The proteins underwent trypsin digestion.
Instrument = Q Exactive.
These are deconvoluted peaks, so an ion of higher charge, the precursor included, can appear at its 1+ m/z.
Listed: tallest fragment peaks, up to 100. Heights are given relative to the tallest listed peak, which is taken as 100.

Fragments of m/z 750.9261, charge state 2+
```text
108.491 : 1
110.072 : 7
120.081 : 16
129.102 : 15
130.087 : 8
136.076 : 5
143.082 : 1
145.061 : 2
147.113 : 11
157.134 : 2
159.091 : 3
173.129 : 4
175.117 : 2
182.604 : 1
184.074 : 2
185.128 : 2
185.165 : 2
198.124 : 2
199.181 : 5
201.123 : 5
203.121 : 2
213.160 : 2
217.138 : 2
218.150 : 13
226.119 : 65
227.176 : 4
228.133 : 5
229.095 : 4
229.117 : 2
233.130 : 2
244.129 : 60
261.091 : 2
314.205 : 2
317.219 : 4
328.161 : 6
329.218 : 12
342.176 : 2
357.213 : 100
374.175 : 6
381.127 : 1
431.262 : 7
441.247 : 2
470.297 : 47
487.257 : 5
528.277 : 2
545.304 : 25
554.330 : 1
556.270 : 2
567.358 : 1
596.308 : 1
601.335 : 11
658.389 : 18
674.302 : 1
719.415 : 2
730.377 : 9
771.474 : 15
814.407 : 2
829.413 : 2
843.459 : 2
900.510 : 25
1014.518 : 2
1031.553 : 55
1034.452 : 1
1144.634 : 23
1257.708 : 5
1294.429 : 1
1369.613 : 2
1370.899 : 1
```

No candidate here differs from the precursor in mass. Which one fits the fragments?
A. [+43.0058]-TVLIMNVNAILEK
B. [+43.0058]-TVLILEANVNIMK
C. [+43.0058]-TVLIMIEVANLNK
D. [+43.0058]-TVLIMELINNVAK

(D)
In terms of matched b and y ions, the counts are 10 for A, 8 for B, 12 for C and 18 for D.

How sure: 90%
Peak identities: 129.102 is y1-H2O, 130.087 is y1-NH3, 145.061 is b1, 147.113 is y1, 185.165 is internal VL-CO, 199.181 is internal LI-CO, 201.123 is y2-NH3, 213.160 is internal VL, 218.150 is y2, 226.119 is b2-H2O, 227.176 is internal LI, 228.133 is internal IN, 229.095 is internal NN, 244.129 is b2, 261.091 is internal ME, 317.219 is y3, 328.161 is internal NNV, 329.218 is a3, 342.176 is internal INN, 357.213 is b3, 374.175 is internal IME, 431.262 is y4, 441.247 is internal INNV, 470.297 is b4, 487.257 is internal LIME, 528.277 is y5-NH3, 545.304 is y5, 601.335 is b5, 658.389 is y6, 730.377 is b6, 771.474 is y7, 843.459 is b7, 900.510 is y8, 1014.518 is y9-NH3, 1031.553 is y9, 1144.634 is y10, 1257.708 is y11